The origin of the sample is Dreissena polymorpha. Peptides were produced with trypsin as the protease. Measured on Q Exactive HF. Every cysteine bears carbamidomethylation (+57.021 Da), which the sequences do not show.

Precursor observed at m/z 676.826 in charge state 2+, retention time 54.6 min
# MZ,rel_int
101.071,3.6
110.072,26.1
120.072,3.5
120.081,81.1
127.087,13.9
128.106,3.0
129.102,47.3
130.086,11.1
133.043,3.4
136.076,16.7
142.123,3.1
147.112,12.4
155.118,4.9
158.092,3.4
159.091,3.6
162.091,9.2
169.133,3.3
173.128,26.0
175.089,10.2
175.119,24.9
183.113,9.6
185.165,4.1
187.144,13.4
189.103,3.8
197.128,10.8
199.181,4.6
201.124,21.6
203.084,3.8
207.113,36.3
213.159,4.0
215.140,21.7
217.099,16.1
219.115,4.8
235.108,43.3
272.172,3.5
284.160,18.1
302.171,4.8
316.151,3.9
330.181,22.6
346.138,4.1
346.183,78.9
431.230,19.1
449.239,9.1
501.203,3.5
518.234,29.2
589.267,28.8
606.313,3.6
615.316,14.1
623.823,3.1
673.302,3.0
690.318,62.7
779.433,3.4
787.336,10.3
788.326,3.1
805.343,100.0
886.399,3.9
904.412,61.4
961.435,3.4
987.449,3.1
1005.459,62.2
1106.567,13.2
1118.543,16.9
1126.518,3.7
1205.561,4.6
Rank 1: FSLTVDTAGDGNR 99%
Mods: none
Calculated mass: 1351.6368 Da
Explained intensity: 76%
Bonds covered: 9 of 12
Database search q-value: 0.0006
Source protein: Cadherin (DPMN_007529, A0A9D4MXI7)
Organism: Dreissena polymorpha
Fragment assignments:
805.343: y8
120.081: F immonium
346.183: y3
690.318: y7
1005.459: y10
904.412: y9
235.108: b2
207.113: a2
518.234: y5
589.267: y6
173.128: SL-CO internal
175.119: y1
330.181: b3-H2O
215.140: LT internal
201.124: SL internal
431.230: b4-H2O
284.160: SLT-H2O internal
1118.543: y11
217.099: b2-H2O
187.144: LT-CO internal
197.128: LT-H2O internal
787.336: y8-H2O
183.113: SL-H2O internal
449.239: b4
302.171: SLT internal
886.399: y9-H2O
316.151: TVD internal
501.203: y5-NH3
158.092: y1-NH3
987.449: y10-H2O